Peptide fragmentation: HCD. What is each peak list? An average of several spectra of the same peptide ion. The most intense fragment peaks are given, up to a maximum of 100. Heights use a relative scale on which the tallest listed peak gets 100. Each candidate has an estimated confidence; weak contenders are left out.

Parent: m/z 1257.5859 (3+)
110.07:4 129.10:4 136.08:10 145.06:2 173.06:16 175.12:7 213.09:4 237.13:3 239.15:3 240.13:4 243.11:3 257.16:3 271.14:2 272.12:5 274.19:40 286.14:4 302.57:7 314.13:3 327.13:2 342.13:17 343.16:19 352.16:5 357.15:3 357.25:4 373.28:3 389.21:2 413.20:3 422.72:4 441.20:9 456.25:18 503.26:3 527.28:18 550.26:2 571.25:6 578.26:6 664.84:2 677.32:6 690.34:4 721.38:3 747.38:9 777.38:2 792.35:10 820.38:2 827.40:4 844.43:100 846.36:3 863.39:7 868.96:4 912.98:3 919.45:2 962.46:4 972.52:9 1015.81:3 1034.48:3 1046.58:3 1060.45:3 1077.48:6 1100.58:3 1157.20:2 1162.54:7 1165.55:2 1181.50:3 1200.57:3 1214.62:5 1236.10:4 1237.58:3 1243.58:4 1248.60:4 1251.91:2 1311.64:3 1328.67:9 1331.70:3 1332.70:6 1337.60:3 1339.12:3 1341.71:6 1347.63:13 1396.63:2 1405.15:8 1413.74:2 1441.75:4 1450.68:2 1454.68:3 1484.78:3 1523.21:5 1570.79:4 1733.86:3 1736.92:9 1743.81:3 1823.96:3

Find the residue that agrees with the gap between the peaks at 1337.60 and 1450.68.
It works out to 113.08, which fits leucine or isoleucine (L/I) (residue mass 113.08).

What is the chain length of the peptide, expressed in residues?
30 residues long.

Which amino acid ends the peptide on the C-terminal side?
R, that is, arginine.

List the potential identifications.
[Carbamyl]-EIPDEVHVDPYLC[Carbamidomethyl]TYYYEINNQKPPFNDVR 99%

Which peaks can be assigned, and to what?
110.07 immonium H, 136.08 immonium Y, 145.06 a1, 173.06 b1, 175.12 y1, 213.09 PD internal, 237.13 VH internal, 243.11 NQ internal, 257.16 y2-NH3, 274.19 y2, 286.14 b2, 327.13 YY internal, 342.13 PDE internal, 352.16 HVD internal, 357.15 NNQ internal, 389.21 y3, 422.72 y7(2+), 441.20 PDEV internal, 503.26 y4, 571.25 PPFND internal, 578.26 PDEVH internal, 664.84 y11(2+), 677.32 PDEVHV internal, 721.38 y12(2+), 747.38 y6, 827.40 y7-NH3, 844.43 y7, 863.39 b7, 962.46 b8, 972.52 y8, 1077.48 b9, 1100.58 y9, 1162.54 y28(3+), 1214.62 y10, 1251.91 prec-NH3(3+), 1311.64 y11-NH3, 1328.67 y11, 1337.60 b11, 1339.12 y21-NH3(2+), 1347.63 y21(2+), 1396.63 y22-NH3(2+), 1405.15 y22(2+), 1441.75 y12, 1450.68 b12, 1454.68 y23(2+), 1523.21 y24(2+), 1570.79 y13, 1733.86 y14